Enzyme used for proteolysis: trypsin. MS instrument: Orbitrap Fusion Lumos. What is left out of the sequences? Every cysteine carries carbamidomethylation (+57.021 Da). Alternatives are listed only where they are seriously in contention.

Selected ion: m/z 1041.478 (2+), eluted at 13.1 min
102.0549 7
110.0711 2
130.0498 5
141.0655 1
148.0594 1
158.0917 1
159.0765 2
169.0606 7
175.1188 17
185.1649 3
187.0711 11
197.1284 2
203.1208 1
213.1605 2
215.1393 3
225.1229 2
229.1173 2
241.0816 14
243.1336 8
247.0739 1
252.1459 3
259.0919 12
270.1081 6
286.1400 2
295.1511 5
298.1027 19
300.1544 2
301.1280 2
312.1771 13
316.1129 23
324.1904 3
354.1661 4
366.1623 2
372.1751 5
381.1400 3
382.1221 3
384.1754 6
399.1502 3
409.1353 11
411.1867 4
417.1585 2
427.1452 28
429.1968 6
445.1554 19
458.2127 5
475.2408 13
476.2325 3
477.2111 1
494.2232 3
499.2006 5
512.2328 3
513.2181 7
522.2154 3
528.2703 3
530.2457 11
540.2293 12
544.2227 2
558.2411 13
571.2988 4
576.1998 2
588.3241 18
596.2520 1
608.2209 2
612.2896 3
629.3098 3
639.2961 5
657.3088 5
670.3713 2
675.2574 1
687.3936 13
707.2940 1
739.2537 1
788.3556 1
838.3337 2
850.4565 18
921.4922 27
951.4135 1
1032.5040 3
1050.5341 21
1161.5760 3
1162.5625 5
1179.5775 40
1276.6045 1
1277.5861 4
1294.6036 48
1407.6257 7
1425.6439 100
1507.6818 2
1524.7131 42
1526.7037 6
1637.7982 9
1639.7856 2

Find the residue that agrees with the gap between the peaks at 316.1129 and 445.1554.
Delta = 129.0425; match: glutamate (E) (residue mass 129.0426).

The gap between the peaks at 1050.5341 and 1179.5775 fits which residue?
The spacing of 129.0434 matches glutamate (E), whose residue mass is 129.0426.

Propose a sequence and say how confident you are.
EGEELVMDEEAYVLYHR
Reliability: very high, 99%

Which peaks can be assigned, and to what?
[(1425.6439, "y11"), (1294.6036, "y10"), (1524.7131, "y12"), (1179.5775, "y9"), (427.1452, "b4-H2O"), (921.4922, "y7"), (316.1129, "b3"), (1050.5341, "y8"), (298.1027, "b3-H2O"), (445.1554, "b4"), (588.3241, "y4"), (850.4565, "y6"), (175.1188, "y1"), (241.0816, "internal EE-H2O"), (312.1771, "y2"), (558.2411, "b5"), (687.3936, "y5"), (475.2408, "y3"), (259.0919, "internal EE"), (540.2293, "b5-H2O"), (187.0711, "b2"), (530.2457, "a5"), (1637.7982, "y13"), (243.1336, "internal EL"), (102.0549, "a1"), (1407.6257, "y11-H2O"), (169.0606, "b2-H2O"), (429.1968, "internal GEEL"), (372.1751, "internal EEL"), (458.2127, "y3-NH3"), (639.2961, "b6-H2O"), (657.3088, "b6"), (295.1511, "y2-NH3"), (354.1661, "internal EEL-H2O"), (571.2988, "y4-NH3"), (1277.5861, "y10-NH3"), (215.1393, "internal EL-CO"), (1161.5760, "y9-H2O"), (629.3098, "a6"), (185.1649, "internal LV-CO"), (213.1605, "internal LV"), (301.1280, "internal YH"), (110.0711, "immonium H"), (417.1585, "a4"), (159.0765, "a2"), (225.1229, "internal EL-H2O"), (1507.6818, "y12-NH3"), (670.3713, "y5-NH3"), (158.0917, "y1-NH3"), (247.0739, "internal MD"), (788.3556, "b7"), (1276.6045, "y10-H2O")]

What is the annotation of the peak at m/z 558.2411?
m/z 558.2411 corresponds to b5, i.e. the first 5 residues (EGEEL), charge 1+.

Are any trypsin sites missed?
Count: 0.